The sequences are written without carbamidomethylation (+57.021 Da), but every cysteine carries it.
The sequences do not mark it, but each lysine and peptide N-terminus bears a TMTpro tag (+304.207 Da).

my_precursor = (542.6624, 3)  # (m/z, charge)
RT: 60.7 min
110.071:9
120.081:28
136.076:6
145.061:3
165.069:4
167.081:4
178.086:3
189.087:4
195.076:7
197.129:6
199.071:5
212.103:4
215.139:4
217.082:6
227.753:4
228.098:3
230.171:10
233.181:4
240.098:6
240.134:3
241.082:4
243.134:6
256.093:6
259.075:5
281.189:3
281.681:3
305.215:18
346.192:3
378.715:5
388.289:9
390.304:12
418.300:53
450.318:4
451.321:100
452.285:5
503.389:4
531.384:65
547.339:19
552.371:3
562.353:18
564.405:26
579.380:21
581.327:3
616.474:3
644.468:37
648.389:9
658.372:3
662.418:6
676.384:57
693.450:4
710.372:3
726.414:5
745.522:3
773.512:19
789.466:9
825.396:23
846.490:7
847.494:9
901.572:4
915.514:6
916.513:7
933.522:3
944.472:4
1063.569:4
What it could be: {"IEELGSELK": 0.85}
Mods: only the fixed ones; Elemental formula: C60[13C]14H126N12[15N]4O23; Monoisotopic mass: 1624.9533 Da; Intensity explained: 48%; Cleavages seen: 8 of 8; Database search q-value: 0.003; Protein: DNA polymerase alpha subunit B (POLA2, Q14181); Location: 224-232; Observed mass: 1624.965 Da; Order not fixed by the main ion series: none
Explained peaks: 145.061 = internal-GS, 189.087 = internal-SE-CO, 199.071 = internal-SE-H2O, 215.139 = internal-EL-CO, 217.082 = internal-SE, 243.134 = internal-EL, 305.215 = cleaved tag, 390.304 = a1, 418.300 = b1, 451.321 = y1, 547.339 = b2, 564.405 = y2, 648.389 = a3, 658.372 = b3-H2O, 676.384 = b3, 693.450 = y3, 789.466 = b4, 846.490 = b5, 915.514 = b6-H2O, 933.522 = b6

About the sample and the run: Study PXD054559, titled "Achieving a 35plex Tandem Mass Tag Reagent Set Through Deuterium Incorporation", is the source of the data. Sample origin: Homo sapiens. Sample details: material: cells. The proteins had been digested by trypsin. Precursor fragmentation: HCD.